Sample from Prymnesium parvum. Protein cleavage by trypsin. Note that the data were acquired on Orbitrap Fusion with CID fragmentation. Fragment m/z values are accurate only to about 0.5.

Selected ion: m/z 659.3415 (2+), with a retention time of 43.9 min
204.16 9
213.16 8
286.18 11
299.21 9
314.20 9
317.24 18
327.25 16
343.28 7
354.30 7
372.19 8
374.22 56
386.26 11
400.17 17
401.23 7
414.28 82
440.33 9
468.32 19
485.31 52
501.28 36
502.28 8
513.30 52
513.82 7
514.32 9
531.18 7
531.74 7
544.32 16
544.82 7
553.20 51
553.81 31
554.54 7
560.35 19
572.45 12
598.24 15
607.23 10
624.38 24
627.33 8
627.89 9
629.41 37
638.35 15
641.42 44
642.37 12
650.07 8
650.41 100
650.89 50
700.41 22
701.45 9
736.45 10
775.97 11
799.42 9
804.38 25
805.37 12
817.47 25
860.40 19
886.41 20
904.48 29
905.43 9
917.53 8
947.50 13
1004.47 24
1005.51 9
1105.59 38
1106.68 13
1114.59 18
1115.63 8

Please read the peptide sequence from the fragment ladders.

Precursor m/z 659.3415, charge 2+, neutral mass 1316.668 Da.

y series, C-terminal end first, starting from the mass of water plus a proton (19.018):
y2 204.16: +185.14 = perhaps A + N, or G + K/Q (order unknown)
y3 317.24: +113.08 = L/I
y4 414.28: +97.04 = P
y5 501.28: +87.00 = S
y6 572.45: +71.17 = A
y7 629.41: +56.96 = G
y8 700.41: +71.00 = A
y9 860.40: +159.99 = C(+57.02)
y10 947.50: +87.10 = S
y11 1004.47: +56.97 = G
y12 1105.59: +101.12 = T
Last y ion to MH+: 212.09 = perhaps D + P, or L/I + V (order unknown)

b ladder (N-terminus first), start = proton (1.007):
b2 213.16: +212.15 = perhaps D + P, or L/I + V (order unknown)
b3 314.20: +101.04 = T
b? 817.47: +503.27 = residues not identified by this step
b? 904.48: +87.01 = S
b? 1114.59: +210.11 = perhaps L/I + P (order unknown)
From the last b ion to the whole peptide (MH+, less water): 185.08 = perhaps A + N, or G + K/Q (order unknown)

Sequence with mass gaps: [212.15]TGSC[+57.0215]AGASPL[185.14]. I and L are not distinguished.

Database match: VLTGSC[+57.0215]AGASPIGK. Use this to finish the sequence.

VL weighs 212.152, for the gap of 212.15.
GK weighs 185.116, for the gap of 185.14.
The whole peptide comes to 1316.676 Da, against 1316.668 measured.

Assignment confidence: 0.99
Interpreted peaks:
204.16,y2
317.24,y3
414.28,y4
501.28,y5
572.45,y6
629.41,y7
700.41,y8
860.40,y9
947.50,y10
1004.47,y11
1105.59,y12
553.20,y12++
213.16,b2
314.20,b3
817.47,b9
904.48,b10
1114.59,b12
299.21,y3-H2O
354.30,b4-NH3
440.33,b5-H2O
799.42,b9-H2O
886.41,b10-H2O
286.18,a3
343.28,a4
650.41,p-H2O++
502.28,y5 M+1
701.45,y8 M+1
905.43,b10 M+1
1005.51,y11 M+1
1106.68,y12 M+1
1115.63,b12 M+1